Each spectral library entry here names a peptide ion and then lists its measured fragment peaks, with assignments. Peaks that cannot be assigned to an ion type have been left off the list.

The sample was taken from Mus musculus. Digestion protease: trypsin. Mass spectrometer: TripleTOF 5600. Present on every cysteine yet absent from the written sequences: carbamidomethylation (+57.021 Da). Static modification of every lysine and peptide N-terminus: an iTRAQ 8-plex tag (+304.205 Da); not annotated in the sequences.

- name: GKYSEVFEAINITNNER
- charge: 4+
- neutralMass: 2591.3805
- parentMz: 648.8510
       m/z   相対強度 [%]         帰属
================================
  175.1171         33         y1
  532.2460         29         y4
  633.2956         92         y5
  746.3884         37         y6
  810.4441         37      b9 2+
  843.4108         29     y7-NH3
  860.4243         78         y7
  955.4850         23     y8-H2O
  973.5198         30         y8
 1145.6716         25         a5
 1173.6666        100         b5
 1244.7408         29         a6
 1272.7374         65         b6
 1419.8051         49         b7
 1548.8403         72         b8
$$$$
P(correct): 99%

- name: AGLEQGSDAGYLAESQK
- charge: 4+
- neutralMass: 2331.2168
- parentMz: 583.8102
       m/z   相対強度 [%]         帰属
================================
  102.0548          9      imm E
  136.0747        100      imm Y
  376.2483         27         b1
  433.2693         49         b2
  451.3148         66         y1
  518.3557         16         a3
  546.3514         30         b3
  562.3424          6     y2-NH3
  666.4041         14         y3
  675.3932         27         b4
  795.4558          6         y4
  803.4528          9         b5
  866.4854          8         y5
 1190.5933         11        b10
$$$$
P(correct): 99%

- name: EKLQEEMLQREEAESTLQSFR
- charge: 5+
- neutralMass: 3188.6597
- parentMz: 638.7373
       m/z   相対強度 [%]         帰属
================================
  158.0899         13     y1-NH3
  175.1158         29         y1
  207.1100         19 SF-CO internal
  235.1051          4 SF internal
  242.1495          8 LQ internal
  305.1606         15     y2-NH3
  322.1844         10         y2
  392.1931          6     y3-NH3
  409.2181         49         y3
  434.2504         32         b1
  490.3180         10      b3 2+
  519.2645         16     y4-H2O
  520.2521         34     y4-NH3
  537.2756        100         y4
  650.3613         33         y5
  718.0521          7     b12 3+
  751.4091         11         y6
  838.4447         13         y7
  866.5461         21         b2
  951.6426          6         a3
 1107.6885         10         b4
 1236.7313         11         b5
 1365.7753         15         b6
 1824.8843          4        y15
 2223.1853          9        b13
 2352.2219         13        b14
 2439.2444          6        b15
 2522.2900          7    b16-H2O
$$$$
P(correct): 99%

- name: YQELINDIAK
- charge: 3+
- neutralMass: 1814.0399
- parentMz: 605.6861
       m/z   相対強度 [%]         帰属
================================
  230.0757          9 ND internal
  343.1615          7 IND internal
  440.2823         10         a1
  451.3153         42         y1
  468.2752         48         b1
  522.3505         64         y2
  568.3346          9         a2
  596.3342         29         b2
  697.3891         14         a3
  708.3580          6     b3-NH3
  725.3762        100         b3
  750.4630          5         y4
  838.4626          5         b4
  864.5137          6         y5
  951.5576         13         b5
 1180.6299         14         b7
$$$$
P(correct): 99%

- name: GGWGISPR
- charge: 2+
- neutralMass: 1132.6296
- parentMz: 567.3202
       m/z   相対強度 [%]         帰属
================================
  112.0874          2  imm R-NH3
  175.1169          6         y1
  255.1432         12     y2-NH3
  272.1714          7         y2
  342.1797          7     y3-NH3
  359.2095          4         y3
  362.2390          4         b1
  419.2538          5         b2
  529.3083          6         y5
  577.3427          3         a3
  605.3353          5         b3
  634.3646          3         a4
  662.3574         17         b4
  715.3810          4         y6
  747.4475          4         a5
  772.4031          4         y7
  775.4420          6         b5
  862.4719          8         b6
 1133.6370        100  precursor
$$$$
P(correct): 99%